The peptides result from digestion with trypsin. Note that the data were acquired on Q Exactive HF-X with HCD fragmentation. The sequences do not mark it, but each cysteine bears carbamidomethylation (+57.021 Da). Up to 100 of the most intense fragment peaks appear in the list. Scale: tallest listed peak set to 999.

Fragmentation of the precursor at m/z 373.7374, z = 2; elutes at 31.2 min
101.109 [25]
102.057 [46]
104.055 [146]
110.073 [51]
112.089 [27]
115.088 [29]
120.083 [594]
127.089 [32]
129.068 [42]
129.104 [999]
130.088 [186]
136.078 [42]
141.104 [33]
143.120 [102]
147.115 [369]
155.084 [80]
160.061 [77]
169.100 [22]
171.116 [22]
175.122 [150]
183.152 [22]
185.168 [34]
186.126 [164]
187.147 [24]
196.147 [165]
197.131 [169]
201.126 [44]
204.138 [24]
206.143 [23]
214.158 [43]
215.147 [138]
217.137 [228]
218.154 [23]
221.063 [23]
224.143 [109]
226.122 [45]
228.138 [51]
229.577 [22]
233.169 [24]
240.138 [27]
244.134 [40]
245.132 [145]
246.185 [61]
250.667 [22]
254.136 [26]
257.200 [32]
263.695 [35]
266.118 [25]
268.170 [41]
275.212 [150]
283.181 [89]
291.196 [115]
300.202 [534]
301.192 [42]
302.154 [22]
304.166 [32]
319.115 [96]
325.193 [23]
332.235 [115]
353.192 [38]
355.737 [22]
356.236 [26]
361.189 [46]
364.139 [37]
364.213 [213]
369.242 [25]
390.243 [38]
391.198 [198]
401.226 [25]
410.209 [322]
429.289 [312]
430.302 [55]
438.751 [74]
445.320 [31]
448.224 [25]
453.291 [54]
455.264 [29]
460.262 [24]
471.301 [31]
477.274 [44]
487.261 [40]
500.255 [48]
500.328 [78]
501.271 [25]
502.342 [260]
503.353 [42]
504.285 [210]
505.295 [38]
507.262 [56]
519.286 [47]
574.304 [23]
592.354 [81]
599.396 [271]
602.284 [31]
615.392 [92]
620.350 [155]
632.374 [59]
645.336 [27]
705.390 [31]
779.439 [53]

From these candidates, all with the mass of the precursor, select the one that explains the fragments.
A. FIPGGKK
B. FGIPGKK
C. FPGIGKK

C
Matched b and y ion counts: 5 for A, 7 for B and 9 for C.

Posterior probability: 0.99
Annotated peaks:
ion	m/z
immonium K	101.109
immonium F	120.083
y1-H2O	129.104
y1-NH3	130.088
y1	147.115
a2	217.137
internal GIG	228.138
b2	245.132
y2-H2O	257.200
internal PGI	268.170
y2	275.212
y6++	300.202
b3	302.154
internal PGIG	325.193
y3	332.235
internal GIGK	356.236
y4	445.320
internal PGIGK	453.291
y5	502.342
y6	599.396
Probably co-isolated: IKPFLEDKK/3 at m/z 373.23, with y3 390.243, y4 519.286, y5 632.374, y6 779.439